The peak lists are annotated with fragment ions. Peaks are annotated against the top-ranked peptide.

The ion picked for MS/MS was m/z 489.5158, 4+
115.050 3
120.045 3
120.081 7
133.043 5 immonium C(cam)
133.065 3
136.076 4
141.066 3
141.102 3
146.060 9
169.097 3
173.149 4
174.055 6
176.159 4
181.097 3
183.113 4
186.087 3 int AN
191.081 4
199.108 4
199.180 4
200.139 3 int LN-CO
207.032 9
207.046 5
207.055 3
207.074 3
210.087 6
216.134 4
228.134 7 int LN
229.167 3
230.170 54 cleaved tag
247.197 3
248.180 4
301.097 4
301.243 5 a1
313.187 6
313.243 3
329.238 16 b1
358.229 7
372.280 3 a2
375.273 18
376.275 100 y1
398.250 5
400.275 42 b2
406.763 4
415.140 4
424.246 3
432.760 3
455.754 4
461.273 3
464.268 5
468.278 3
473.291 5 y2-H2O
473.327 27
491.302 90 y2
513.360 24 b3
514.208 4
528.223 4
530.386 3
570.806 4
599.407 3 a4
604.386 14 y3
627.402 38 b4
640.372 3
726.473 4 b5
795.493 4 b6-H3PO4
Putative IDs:
1. (tmt)-VALNVS(ph)C(cam)ANLLDK(tmt): 99%
Modifications: a TMT 6/10/11-plex tag on the N-terminus, phosphorylation on S6, carbamidomethylation on C7 and a TMT 6/10/11-plex tag on K13
Precursor mass error: -1.2 ppm
Intensity explained: 65%
Source protein: Copine-3 (CPNE3, O75131)
Protein positions: 9-21
Protein's organism: Homo sapiens

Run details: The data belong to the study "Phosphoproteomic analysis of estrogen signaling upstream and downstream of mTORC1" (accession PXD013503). In terms of species, the sample is from Homo sapiens. Experimental condition: strain: MCF-7; material: cells; mixed conditions: estrogen; estrogen plus rapamycin. MS instrument: Q Exactive.